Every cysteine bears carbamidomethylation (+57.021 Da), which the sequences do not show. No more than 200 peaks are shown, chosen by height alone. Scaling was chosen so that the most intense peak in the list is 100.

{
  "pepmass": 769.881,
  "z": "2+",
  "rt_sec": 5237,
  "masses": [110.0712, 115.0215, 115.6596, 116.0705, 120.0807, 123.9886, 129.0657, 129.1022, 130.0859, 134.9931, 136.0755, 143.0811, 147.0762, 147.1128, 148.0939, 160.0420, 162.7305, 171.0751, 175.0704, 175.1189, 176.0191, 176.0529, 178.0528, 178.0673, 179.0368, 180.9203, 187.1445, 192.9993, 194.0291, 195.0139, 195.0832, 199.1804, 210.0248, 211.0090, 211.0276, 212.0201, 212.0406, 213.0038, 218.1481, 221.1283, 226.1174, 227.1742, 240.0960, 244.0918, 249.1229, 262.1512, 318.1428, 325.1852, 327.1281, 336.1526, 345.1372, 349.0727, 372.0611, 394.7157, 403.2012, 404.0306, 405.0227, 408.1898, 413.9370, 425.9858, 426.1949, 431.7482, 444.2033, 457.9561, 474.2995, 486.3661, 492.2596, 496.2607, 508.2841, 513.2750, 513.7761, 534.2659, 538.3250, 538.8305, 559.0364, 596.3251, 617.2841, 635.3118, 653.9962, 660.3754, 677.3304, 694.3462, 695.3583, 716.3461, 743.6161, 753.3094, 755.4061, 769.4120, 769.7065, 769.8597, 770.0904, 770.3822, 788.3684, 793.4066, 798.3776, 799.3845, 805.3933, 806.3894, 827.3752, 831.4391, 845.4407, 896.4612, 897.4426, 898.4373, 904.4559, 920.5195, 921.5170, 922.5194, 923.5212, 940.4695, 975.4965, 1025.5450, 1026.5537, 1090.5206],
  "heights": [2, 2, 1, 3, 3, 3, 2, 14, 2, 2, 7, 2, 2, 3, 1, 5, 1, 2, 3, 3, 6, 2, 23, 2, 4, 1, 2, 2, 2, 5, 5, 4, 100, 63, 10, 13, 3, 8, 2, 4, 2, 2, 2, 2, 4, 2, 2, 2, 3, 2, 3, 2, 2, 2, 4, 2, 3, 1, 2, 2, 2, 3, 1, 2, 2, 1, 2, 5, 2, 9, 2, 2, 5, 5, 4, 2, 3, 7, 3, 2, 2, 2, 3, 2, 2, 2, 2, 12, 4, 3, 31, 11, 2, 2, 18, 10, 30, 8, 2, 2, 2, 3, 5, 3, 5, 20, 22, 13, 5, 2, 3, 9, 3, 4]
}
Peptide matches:
1. TFSLDAVPPDHSPR, very likely
Chemical formula: C68H103N19O22 | Calculated monoisotopic mass: 1537.7525 Da | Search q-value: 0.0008 | Protein: Rhotekin (RTKN, Q9BST9) | Measured neutral mass: 1537.747 Da | Residues the ladder does not order: T1-F2, P8-D10, H11-P13
Peaks accounted for:
110.07 H immonium
120.08 F immonium
175.12 y1
221.13 a2
249.12 b2
318.14 b3-H2O
336.15 b3
403.20 y7 2+
496.26 y4
617.28 b6-H2O
635.31 b6
788.37 y7-NH3
805.39 y7
806.39 y7 M+1
904.46 y8
975.50 y9
1090.52 y10

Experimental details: The study covers Homo sapiens and Mus musculus. Enzyme: trypsin. The instrument used was Q Exactive.